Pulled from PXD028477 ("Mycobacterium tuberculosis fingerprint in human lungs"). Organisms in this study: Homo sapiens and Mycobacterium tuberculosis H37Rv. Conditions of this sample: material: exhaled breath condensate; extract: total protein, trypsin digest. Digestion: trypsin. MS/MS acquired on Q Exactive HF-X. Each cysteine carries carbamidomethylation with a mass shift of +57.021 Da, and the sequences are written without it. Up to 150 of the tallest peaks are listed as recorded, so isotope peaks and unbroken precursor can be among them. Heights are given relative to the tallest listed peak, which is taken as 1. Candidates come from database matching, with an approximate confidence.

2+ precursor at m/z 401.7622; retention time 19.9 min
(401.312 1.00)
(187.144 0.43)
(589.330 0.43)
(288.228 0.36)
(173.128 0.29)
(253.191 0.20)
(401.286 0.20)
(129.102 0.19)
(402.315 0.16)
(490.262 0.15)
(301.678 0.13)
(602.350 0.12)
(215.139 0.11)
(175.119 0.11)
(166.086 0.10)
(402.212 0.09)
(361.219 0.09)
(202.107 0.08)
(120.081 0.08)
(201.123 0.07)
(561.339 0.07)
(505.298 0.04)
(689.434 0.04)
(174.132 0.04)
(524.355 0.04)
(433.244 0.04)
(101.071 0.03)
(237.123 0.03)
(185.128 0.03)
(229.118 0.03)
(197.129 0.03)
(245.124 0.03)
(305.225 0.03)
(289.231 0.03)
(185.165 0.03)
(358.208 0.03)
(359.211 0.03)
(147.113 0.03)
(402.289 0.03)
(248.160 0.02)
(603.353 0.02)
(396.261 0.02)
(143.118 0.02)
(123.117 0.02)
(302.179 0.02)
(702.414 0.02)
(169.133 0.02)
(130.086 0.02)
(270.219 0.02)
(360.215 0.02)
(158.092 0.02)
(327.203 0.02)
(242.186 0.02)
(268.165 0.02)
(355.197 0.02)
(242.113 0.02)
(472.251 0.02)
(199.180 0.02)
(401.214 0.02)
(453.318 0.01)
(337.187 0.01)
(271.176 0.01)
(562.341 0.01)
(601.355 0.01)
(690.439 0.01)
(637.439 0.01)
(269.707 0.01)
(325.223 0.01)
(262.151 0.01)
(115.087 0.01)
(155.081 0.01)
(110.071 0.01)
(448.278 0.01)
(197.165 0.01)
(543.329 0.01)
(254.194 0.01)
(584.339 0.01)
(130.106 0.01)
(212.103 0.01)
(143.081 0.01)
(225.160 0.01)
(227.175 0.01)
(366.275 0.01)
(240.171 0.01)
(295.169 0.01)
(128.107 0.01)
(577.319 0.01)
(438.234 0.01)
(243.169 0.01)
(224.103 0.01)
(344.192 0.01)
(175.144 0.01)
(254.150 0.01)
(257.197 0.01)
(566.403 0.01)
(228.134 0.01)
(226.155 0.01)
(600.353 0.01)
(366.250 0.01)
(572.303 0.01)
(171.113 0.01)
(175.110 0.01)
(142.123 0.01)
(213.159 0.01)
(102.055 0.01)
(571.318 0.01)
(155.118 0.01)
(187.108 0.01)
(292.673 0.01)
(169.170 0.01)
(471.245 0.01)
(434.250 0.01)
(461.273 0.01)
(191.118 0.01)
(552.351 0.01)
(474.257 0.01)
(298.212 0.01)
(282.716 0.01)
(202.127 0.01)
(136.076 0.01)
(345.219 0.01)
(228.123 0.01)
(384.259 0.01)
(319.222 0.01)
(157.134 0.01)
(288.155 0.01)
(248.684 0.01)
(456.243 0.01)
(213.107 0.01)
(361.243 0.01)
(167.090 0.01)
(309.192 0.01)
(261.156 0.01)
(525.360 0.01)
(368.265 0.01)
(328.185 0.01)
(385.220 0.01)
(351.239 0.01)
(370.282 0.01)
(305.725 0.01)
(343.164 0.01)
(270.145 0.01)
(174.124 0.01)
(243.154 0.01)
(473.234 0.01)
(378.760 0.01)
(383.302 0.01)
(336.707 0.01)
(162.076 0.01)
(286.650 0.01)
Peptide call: LKKPVAF (70%)
Neutral mass: 801.510 Da
Fragment annotation: 166.086: y1 | 120.081: imm F | 561.339: y5 | 689.434: y6 | 433.244: y4 | 237.123: y2 | 242.186: b2 | 562.341: y5+i | 690.439: y6+i | 637.439: b6 | 225.160: b2-NH3 | 566.403: b5 | 434.250: y4+i | 345.219: y6(2+) | 319.222: b6(2+) | 167.090: y1+i | 370.282: b3 | 336.707: y6-NH3(2+)